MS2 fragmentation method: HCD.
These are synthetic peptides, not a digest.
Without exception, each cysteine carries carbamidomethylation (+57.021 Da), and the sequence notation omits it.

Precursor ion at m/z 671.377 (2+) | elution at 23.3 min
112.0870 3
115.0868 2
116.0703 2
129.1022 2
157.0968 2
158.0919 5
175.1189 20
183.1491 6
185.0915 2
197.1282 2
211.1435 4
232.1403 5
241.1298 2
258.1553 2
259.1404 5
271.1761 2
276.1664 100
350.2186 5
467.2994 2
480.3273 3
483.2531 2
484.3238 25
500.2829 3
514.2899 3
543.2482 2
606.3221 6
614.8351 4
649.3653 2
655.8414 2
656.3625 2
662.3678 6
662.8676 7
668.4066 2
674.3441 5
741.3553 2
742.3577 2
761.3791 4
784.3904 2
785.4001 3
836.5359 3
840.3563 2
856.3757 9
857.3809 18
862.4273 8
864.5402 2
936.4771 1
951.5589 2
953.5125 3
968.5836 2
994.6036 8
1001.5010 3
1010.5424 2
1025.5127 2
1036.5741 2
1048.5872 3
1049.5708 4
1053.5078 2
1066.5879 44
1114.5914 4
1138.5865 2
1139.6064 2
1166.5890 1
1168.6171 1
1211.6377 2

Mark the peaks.
276.17 (y2); 1066.59 (b10); 175.12 (y1); 862.43 (y8); 662.87 (precursor-17^2); 183.15 (a2); 662.37 (precursor-18^2); 606.32 (y11-17^2); 674.34 (y6); 259.14 (y2-17); 158.09 (y1-17); 1049.57 (b10-17); 211.14 (b2); 761.38 (y7); 614.84 (y11^2); 1114.59 (y10-17); 836.54 (a8); 1001.50 (y9-17); 480.33 (b4); 1048.59 (b10-18); 112.09 (R-17 immonium); 1211.64 (y11-17); 668.41 (b6); 157.10 (int(SP-28)); 197.13 (int(PV)); 258.16 (y2-18); 185.09 (int(SP)); 864.54 (b8); 951.56 (b9)

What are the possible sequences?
{"IPLRTSPVSDTR": "confident"}

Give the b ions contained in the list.
b2, b4, b6, b8, b9 and b10.

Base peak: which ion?
m/z 276.1664 = y2; the last 2 residues (TR), charge 1+.

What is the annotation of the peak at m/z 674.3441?
The signal at m/z 674.3441 corresponds to y6, namely the last 6 residues (PVSDTR), charge 1+.